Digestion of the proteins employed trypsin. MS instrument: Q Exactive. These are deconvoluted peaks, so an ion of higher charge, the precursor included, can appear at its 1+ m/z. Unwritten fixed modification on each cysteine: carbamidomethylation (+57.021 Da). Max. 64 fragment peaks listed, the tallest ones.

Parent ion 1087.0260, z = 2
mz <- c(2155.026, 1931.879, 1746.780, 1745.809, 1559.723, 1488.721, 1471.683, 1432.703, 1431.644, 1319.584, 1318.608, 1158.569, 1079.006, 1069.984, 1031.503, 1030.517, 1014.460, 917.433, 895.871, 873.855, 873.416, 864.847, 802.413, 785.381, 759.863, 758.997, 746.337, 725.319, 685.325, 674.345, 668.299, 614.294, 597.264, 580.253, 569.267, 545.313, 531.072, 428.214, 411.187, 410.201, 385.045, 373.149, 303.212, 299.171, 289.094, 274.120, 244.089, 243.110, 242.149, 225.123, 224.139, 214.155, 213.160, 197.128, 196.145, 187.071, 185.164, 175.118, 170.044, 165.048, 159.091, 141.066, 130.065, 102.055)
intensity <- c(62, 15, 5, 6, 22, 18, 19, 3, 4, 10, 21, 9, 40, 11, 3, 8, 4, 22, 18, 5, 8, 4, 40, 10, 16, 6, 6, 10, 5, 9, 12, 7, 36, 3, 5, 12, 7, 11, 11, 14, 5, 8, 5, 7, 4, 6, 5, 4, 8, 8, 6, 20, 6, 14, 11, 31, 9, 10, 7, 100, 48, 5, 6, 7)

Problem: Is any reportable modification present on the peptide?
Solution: No reportable modification.

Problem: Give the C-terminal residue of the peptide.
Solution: Lysine (K).

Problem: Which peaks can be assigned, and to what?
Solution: y2+ +RK = 303.212, y5+ +GNA = 545.313, y6+ +E = 674.345, y7+ +Q = 802.413, y8+ +D = 917.433, y9+ +L = 1030.517, y10+ +Q = 1158.569, y11+ +C = 1318.608, y13+ +GL = 1488.721, y14+ +A = 1559.723, y15+ +W = 1745.809, y15++ = 873.416, y17+ +GE = 1931.879, b2+ +QL = 242.149, b3+ +G = 299.171, b4+ +E = 428.214, b5+ +W = 614.294, b6+ +A = 685.325, y7-NH3+ = 785.381, y13-NH3+ = 1471.683, y18-NH3++ = 1014.460, b2-H2O+ = 224.139, b2-NH3+ = 225.123, b4-H2O+ = 410.201, b4-NH3+ = 411.187, b5-NH3+ = 597.264, b6-NH3+ = 668.299, b7-NH3+ = 725.319, a2+ = 214.155, GE internal = 187.071, GNA internal = 243.110, DQ internal = 244.089, LC internal = 274.120, CQ internal = 289.094, GEW internal = 373.149, Imm-E = 102.055, Imm-W = 159.091

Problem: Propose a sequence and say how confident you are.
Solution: QLGEWAGLCQLDQEGNARK
Confidence: 99%

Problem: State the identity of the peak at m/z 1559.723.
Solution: It is y14+ at m/z 1559.723: the last 14 residues (AGLCQLDQEGNARK), charge 1+.